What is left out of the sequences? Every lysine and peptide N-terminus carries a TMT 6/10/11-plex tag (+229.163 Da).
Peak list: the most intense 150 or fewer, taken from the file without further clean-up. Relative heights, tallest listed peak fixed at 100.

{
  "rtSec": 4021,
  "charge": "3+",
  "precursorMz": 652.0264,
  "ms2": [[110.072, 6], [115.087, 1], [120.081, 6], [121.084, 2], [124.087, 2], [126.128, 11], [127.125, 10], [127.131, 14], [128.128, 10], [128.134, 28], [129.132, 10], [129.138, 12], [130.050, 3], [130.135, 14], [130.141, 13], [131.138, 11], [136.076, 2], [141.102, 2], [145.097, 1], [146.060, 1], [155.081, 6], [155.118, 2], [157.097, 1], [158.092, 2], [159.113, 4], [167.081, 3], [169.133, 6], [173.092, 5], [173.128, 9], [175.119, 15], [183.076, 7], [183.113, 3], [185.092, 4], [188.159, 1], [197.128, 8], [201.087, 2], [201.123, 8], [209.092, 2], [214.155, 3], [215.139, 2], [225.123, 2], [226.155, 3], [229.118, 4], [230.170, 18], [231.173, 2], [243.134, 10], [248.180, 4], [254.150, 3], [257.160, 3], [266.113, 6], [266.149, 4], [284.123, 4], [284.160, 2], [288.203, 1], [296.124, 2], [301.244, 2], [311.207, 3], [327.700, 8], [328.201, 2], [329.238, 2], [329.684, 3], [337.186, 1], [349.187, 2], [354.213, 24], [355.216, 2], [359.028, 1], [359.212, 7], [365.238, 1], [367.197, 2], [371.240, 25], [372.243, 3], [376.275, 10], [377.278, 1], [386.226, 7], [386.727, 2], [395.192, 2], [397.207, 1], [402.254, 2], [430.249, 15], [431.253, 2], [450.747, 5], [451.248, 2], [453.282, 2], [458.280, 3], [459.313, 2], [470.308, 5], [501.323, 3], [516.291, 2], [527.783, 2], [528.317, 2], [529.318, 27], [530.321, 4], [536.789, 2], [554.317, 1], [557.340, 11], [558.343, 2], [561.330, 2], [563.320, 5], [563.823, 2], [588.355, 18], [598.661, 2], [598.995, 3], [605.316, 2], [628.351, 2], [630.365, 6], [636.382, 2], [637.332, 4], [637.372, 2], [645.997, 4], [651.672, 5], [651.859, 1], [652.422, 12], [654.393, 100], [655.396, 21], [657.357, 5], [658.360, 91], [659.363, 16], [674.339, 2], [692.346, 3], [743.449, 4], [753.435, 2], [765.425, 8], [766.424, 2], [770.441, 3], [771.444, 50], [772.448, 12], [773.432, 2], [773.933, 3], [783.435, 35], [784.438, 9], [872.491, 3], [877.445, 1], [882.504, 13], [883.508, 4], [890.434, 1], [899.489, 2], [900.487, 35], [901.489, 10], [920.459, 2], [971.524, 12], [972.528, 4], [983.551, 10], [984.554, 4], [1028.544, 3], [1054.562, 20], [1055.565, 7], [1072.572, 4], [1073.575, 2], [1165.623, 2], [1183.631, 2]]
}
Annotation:
175.12: y(1)+ +R
371.24: y(3)+ +PV
470.31: y(4)+ +V
557.34: y(5)+ +S
654.39: y(6)+ +P
327.70: y(6)++
783.44: y(7)+ +E
882.50: y(8)+ +V
983.55: y(9)+ +T
1183.63: y(11)+ +EA
359.21: b(1)+ +E
430.25: b(2)+ +A
529.32: b(3)+ +V
658.36: b(4)+ +E
771.44: b(5)+ +L
900.49: b(6)+ +E
971.52: b(7)+ +A
1072.57: b(8)+ +T
158.09: y(1)-NH3+
257.16: y(2)-NH3+
354.21: y(3)-NH3+
453.28: y(4)-NH3+
636.38: y(6)-H2O+
637.37: y(6)-NH3+
765.43: y(7)-H2O+
1165.62: y(11)-H2O+
753.44: b(5)-H2O+
1054.56: b(8)-H2O+
402.25: a(2)+
501.32: a(3)+
630.37: a(4)+
743.45: a(5)+
872.49: a(6)+
145.10: internal-AT-CO
155.08: internal-AT-H2O
157.10: internal-PS-CO
167.08: internal-PS-H2O
169.13: internal-VP-CO
173.09: internal-AT
173.13: internal-TV-CO
183.08: internal-EA-H2O
183.11: internal-TV-H2O
185.09: internal-PS
197.13: internal-VP
201.09: internal-EA
201.12: internal-TV
215.14: internal-EL-CO
225.12: internal-EL-H2O
229.12: internal-VE
243.13: internal-EL
266.15: internal-PSV-H2O
284.16: internal-PSV
230.17: cleaved tag
126.13: reporter
127.13: reporter
127.13: reporter
128.13: reporter
128.13: reporter
129.13: reporter
129.14: reporter
130.14: reporter
130.14: reporter
131.14: reporter
231.17: cleaved tag 13C
328.20: y(6)++ 13C
355.22: y(3)-NH3+ 13C
372.24: y(3)+ 13C
431.25: b(2)+ 13C
530.32: b(3)+ 13C
558.34: y(5)+ 13C
655.40: y(6)+ 13C
659.36: b(4)+ 13C
766.42: y(7)-H2O+ 13C
772.45: b(5)+ 13C
784.44: y(7)+ 13C
883.51: y(8)+ 13C
901.49: b(6)+ 13C
972.53: b(7)+ 13C
984.55: y(9)+ 13C
1055.57: b(8)-H2O+ 13C
1073.58: b(8)+ 13C
Possible peptides:
- EAVELEATVEPSVPVR, probability 0.99
Elemental formula: C83[13C]4H145N20[15N]O29 | Precursor mass error: -2.4 ppm | Bonds covered: 14 of 15 | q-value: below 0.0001 | Measured neutral mass: 1953.057 Da | Order not fixed by the main ion series: P14-V15

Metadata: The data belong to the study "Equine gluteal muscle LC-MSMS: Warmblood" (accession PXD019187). Source organism: Equus caballus. Experimental condition: strain: Warmblood; material: gluteus medius muscle; mixed groups: myofibrillar myopathy and control horses in one TMT10 set; extract: RIPA buffer protein extract, tryptic peptides. Digestion enzyme: trypsin. Data were collected on Q Exactive HF.